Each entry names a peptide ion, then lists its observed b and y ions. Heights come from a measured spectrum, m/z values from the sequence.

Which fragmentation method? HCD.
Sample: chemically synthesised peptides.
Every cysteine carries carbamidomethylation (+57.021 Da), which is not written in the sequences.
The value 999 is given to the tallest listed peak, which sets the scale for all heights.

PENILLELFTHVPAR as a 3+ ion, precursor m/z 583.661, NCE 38
175.119 376 y1
227.103 791 b2
290.172 215 y5²⁺
341.146 729 b3
343.209 999 y3
414.230 168 y7²⁺
442.277 619 y4
454.230 321 b4
579.336 682 y5
680.384 699 y6
827.452 690 y7
940.536 431 y8
1069.579 639 y9
1069.593 639 b9
1182.663 450 y10

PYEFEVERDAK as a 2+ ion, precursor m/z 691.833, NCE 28
147.113 198 y1
218.150 747 y2
261.123 720 b2
333.177 53 y3
390.166 728 b3
489.278 221 y4
497.254 54 y8²⁺
537.234 160 b4
561.775 254 y9²⁺
583.262 172 b9²⁺
618.321 246 y5
618.780 146 b10²⁺
643.307 504 y10²⁺
666.277 170 b5
717.389 436 y6
765.345 58 b6
846.432 469 y7
894.388 46 b7
993.500 906 y8
1050.489 39 b8
1122.543 999 y9
1165.516 750 b9
1236.553 184 b10
1285.606 371 y10

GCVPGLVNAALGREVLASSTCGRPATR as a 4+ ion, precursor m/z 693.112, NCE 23
175.119 4 y1
218.059 261 b2
317.128 189 b3
414.181 5 b4
471.202 2 b5
546.764 2 y10²⁺
573.297 5 y16³⁺
582.283 4 y11²⁺
584.286 10 b6
610.992 3 y17³⁺
634.671 2 y18³⁺
658.350 4 y19³⁺
683.354 3 b7
688.359 15 y13²⁺
696.364 16 y20³⁺
729.387 26 y21³⁺
767.081 10 y22³⁺
786.089 33 y23³⁺
818.440 999 y24³⁺
851.462 87 y25³⁺
918.457 4 y8

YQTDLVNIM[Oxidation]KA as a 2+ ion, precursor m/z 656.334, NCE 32
218.150 276 y2
292.129 999 b2
365.185 457 y3
393.177 91 b3
478.269 251 y4
508.204 74 b4
592.312 567 y5
621.288 55 b5
691.381 305 y6
720.356 19 b6
804.465 195 y7
834.399 31 b7
919.492 262 y8
947.483 22 b8
1020.539 974 y9
1148.598 25 y10

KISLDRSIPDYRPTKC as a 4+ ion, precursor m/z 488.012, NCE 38
179.048 999 y1
242.186 30 b2
253.126 13 y4²⁺
307.143 95 y2
331.176 15 y5²⁺
346.168 5 y8³⁺
357.219 13 b6²⁺
400.735 16 b7²⁺
408.191 17 y3
412.708 713 y6²⁺
430.235 13 b11³⁺
457.277 16 b8²⁺
464.907 10 y11³⁺
470.221 8 y7²⁺
505.244 135 y4
518.748 54 y8²⁺
557.329 22 b5
563.317 14 b10²⁺
569.954 42 y14³⁺
607.649 28 y15³⁺
644.848 8 b11²⁺
661.345 36 y5
696.856 18 y11²⁺
722.899 5 b12²⁺
754.370 7 y12²⁺
800.462 16 b7
810.912 35 y13²⁺
821.949 70 b14²⁺
824.408 126 y6
854.428 115 y14²⁺
913.547 10 b8
939.435 37 y7
1036.488 63 y8

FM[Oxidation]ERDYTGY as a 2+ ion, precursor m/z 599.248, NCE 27
182.081 999 y1
239.103 958 y2
295.111 72 b2
340.150 173 y3
429.676 98 b6²⁺
480.200 141 b7²⁺
508.711 169 b8²⁺
695.282 190 b5
774.342 112 y6
858.345 615 b6
903.384 579 y7
959.393 934 b7
1016.414 783 b8
1050.420 146 y8

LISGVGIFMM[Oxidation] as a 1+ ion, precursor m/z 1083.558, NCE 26
166.053 209 y1
227.175 34 b2
297.094 434 y2
314.207 19 b3
371.229 48 b4
444.162 943 y3
470.297 166 b5
527.319 999 b6
557.246 229 y4
614.268 725 y5
640.403 898 b7
713.336 191 y6
770.358 459 y7
787.471 613 b8
857.390 782 y8
918.512 423 b9
970.474 46 y9

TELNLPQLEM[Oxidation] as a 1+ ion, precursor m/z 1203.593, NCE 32
166.053 132 y1
231.098 159 b2
295.096 68 y2
344.182 108 b3
408.180 222 y3
458.225 176 b4
536.238 49 y4
571.309 180 b5
633.291 999 y5
668.361 19 b6
746.375 69 y6
796.420 34 b7
909.504 23 b8
1038.547 7 b9